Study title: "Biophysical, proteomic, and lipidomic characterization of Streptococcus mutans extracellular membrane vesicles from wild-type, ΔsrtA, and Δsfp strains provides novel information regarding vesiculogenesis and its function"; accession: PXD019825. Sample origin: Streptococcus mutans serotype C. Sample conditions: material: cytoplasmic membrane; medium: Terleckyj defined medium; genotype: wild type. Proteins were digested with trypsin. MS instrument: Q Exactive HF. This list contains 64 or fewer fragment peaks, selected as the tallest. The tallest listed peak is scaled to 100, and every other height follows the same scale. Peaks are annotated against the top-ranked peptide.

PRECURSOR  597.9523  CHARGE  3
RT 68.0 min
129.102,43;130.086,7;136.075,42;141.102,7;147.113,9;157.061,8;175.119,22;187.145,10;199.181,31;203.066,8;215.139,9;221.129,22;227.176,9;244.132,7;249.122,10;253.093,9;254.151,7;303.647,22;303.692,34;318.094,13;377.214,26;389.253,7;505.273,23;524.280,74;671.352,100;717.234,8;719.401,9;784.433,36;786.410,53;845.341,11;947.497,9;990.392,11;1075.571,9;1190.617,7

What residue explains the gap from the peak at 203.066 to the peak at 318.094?
The peaks are 115.028 apart, matching aspartate (D) with residue mass 115.027.

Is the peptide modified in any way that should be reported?
No modifications to list.

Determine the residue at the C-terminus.
That is arginine (R).

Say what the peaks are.
175.119 = y1 +R, 377.214 = y3 +TT, 524.280 = y4 +F, 671.352 = y5 +F, 784.433 = y6 +L, 947.497 = y7 +Y, 1190.617 = y9 +DK, 203.066 = b2 +SD, 318.094 = b3 +D, 845.341 = b7, 990.392 = b8-H2O, 221.129 = internal FT-CO, 249.122 = internal FT, 253.093 = internal HD, 136.075 = Y immonium

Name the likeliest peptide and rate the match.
{"SDDFHDKYLFFTTR": "99%"}

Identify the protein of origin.
DNA gyrase subunit A (gyrA, A0A0D6A8N6), residues 608 to 621.